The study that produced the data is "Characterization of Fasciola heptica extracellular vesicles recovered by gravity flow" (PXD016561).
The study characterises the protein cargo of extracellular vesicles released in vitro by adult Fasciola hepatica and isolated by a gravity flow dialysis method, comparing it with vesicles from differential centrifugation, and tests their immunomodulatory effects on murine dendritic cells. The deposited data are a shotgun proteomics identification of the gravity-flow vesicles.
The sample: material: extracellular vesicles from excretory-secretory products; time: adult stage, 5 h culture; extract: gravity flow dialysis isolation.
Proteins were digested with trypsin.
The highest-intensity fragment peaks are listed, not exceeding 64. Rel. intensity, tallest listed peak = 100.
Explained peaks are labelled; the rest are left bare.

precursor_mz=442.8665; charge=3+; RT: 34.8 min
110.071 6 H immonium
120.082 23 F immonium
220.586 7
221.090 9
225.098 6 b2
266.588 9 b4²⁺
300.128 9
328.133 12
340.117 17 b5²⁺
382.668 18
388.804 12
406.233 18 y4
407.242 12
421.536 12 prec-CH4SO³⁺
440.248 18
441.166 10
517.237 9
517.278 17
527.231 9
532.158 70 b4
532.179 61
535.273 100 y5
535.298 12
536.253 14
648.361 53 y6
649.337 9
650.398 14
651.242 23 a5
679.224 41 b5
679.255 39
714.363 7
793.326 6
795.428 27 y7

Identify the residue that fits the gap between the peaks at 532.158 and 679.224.
The spacing of 147.066 matches phenylalanine (F), whose residue mass is 147.068.

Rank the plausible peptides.
1) HSC[+57.0215]M[+15.9949]FIETSAK | 99%

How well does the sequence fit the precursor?
With a calculated m/z of 442.8654, the error comes to +2.5 ppm.